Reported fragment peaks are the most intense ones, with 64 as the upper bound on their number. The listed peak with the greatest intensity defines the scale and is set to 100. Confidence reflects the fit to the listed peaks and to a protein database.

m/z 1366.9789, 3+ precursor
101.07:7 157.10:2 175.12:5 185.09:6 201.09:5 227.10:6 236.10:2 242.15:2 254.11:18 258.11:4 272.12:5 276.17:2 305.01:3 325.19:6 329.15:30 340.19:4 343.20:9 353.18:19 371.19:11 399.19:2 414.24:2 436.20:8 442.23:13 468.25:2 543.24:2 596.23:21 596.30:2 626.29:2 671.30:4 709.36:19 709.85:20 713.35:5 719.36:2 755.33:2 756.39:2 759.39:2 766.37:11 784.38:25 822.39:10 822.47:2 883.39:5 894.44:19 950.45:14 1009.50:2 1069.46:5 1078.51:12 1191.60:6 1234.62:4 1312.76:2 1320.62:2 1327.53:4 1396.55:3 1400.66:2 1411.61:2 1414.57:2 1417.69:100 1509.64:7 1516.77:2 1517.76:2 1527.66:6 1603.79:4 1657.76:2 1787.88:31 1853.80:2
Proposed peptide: AEQLPSSAPQGSQQEQGEEESLPSSVPELQQLLC[Carbamidomethyl]C[Carbamidomethyl]TR picked at isotope +1 (prob. 0.90)
PTMs: carbamidomethylation on C34 and carbamidomethylation on C35; Chemical formula: C168H273N49O66S2; Theoretical neutral mass: 4096.8954 Da; Share of listed intensity explained: 78%; Measured neutral mass: 4097.915 Da (M+1 peak)
Assignments: imm Q (101.07), internal PS-CO (157.10), y1 (175.12), internal PS (185.09), b2 (201.09), internal PE (227.10), internal QL (242.15), internal PSS-H2O (254.11), internal EQ (258.11), internal PSS (272.12), y2 (276.17), b3 (329.15), internal PEL (340.19), internal EQL-H2O (353.18), internal EQL (371.19), a4 (414.24), y3 (436.20), b4 (442.23), internal EQLP (468.25), y4 (596.23), y9^2 (596.30), internal PQGSQQ (626.29), b7 (713.35), a8 (756.39), b8-H2O (766.37), b8 (784.38), y6 (822.39), y15^2 (894.44), y7 (950.45), b10 (1009.50), y8 (1078.51), y9 (1191.60), y11-NH3 (1400.66), y11 (1417.69), y12 (1516.77), y12 iso1 (1517.76), y13 (1603.79), y29^2 (1657.76), y15 (1787.88)

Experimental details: Organism(s): Homo sapiens. The protein sample was treated with trypsin for digestion. Spectra were acquired by HCD fragmentation.